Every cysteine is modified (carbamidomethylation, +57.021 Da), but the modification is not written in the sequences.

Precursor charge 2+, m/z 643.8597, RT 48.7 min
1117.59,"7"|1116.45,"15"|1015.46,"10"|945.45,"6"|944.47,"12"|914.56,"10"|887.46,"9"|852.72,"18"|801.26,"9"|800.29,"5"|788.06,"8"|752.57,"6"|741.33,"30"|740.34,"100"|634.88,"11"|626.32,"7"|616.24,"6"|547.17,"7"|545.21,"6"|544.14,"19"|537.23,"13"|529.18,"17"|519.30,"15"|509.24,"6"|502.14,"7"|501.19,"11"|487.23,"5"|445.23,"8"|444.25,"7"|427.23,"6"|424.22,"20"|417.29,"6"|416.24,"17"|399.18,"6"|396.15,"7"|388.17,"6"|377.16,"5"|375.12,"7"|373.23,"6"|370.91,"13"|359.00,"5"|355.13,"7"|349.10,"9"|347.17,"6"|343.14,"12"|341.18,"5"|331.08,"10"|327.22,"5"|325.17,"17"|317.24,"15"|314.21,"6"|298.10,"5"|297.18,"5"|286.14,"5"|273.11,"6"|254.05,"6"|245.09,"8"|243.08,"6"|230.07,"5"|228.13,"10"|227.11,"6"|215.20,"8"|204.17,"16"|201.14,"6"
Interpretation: GLGN(+0.98)GFPVGAVIGK
Est. probability: 98%
Next best: none
Formula: C59H95N15O17
Calculated mass: 1285.7030 Da
Precursor error: +1.4 ppm
Cleavages seen: 10 of 13
Protein's organism: Bacillus subtilis
Measured neutral mass: 1285.705 Da
Order not shown by the fragments: G1-L2, P7-V8, G13-K14
Peaks accounted for:
204.17: y2
228.13: b3
317.24: y3
325.17: b4-H2O
343.14: b4
370.91: y8^2
399.18: y4-NH3
416.24: y4
417.29: y4+i
444.25: y9^2
487.23: y5
519.30: a6
529.18: b6-H2O
544.14: y6
545.21: y6+i
547.17: b6
616.24: a7
634.88: parent-H2O^2
740.34: y8
741.33: y8+i
800.29: b9
887.46: y9
944.47: y10
945.45: y10+i
1116.45: y12
1117.59: y12+i

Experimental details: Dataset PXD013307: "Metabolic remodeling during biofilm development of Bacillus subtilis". Taxon: Bacillus subtilis subsp. subtilis NCIB 3610 = ATCC 6051 = DSM 10. Experimental condition: strain: NCIB 3610; material: pellicle biofilm cells; time: 32 h. The proteins were cleaved with trypsin. Peptides were fragmented with HCD. The fragment scans are low resolution (about ±0.5 m/z).